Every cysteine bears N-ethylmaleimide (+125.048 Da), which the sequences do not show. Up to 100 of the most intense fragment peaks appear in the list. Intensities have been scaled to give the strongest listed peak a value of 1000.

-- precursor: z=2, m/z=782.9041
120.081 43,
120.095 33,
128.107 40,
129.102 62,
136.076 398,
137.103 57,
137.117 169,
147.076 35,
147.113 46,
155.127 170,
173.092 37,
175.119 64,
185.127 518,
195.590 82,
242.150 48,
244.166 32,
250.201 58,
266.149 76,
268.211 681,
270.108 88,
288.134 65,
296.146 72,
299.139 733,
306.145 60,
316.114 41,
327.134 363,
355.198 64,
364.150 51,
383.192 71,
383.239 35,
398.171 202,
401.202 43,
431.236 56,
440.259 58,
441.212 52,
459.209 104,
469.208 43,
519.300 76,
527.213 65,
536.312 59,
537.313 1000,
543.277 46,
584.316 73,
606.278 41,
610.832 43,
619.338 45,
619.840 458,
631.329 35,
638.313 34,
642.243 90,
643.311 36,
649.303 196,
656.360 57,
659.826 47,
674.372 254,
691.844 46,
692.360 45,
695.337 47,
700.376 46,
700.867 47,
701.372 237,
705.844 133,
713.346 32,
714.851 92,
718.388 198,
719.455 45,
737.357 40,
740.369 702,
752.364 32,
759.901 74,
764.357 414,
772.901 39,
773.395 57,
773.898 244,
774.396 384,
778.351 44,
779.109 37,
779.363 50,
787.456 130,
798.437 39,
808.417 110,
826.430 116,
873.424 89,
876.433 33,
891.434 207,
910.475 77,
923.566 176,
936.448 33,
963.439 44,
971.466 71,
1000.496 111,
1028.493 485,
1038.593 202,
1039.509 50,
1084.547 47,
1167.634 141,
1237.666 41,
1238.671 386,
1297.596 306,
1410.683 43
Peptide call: YYAEDK(+8)LHPGDLK(+8)
How sure: almost certain, 99%
Other candidates: none found
Modified residues: a heavy SILAC label on K6 and a heavy SILAC label on K13
Theoretical neutral mass: 1563.7904 Da
Error: +2.1 ppm
Explained intensity: 65%
Cleavages seen: 12 of 12
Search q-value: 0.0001
Species: Drosophila melanogaster
Residues the ladder does not order: none
Interpreted peaks: 136.076 [imm(Y)], 137.117 [y1-H2O], 155.127 [y1], 250.201 [y2-H2O], 268.211 [y2], 270.108 [int. PGD], 299.139 [a2], 316.114 [int. AED], 327.134 [b2], 364.150 [int. YAE], 383.192 [int. PGDL], 383.239 [y3], 398.171 [b3], 440.259 [y4], 519.300 [y5-H2O], 527.213 [b4], 537.313 [y5], 584.316 [y10^2], 610.832 [y11-H2O^2], 619.840 [y11^2], 642.243 [b5], 649.303 [b11^2], 656.360 [y6-H2O], 674.372 [y6], 692.360 [y12-H2O^2], 701.372 [y12^2], 705.844 [b12^2], 773.898 [prec-H2O^2], 774.396 [prec-NH3^2], 778.351 [b6], 787.456 [y7], 873.424 [b7-H2O], 891.434 [b7], 923.566 [y8], 1000.496 [a8], 1028.493 [b8], 1038.593 [y9], 1167.634 [y10], 1238.671 [y11], 1297.596 [b11], 1410.683 [b12]

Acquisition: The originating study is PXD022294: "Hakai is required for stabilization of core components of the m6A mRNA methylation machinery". The sample comes from Drosophila melanogaster. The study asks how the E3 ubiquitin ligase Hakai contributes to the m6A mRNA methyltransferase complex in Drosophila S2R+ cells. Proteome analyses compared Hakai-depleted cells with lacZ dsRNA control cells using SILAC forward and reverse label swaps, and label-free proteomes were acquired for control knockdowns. Digested with trypsin. Mass spectrometer: Q Exactive Plus. Fragmentation method: HCD.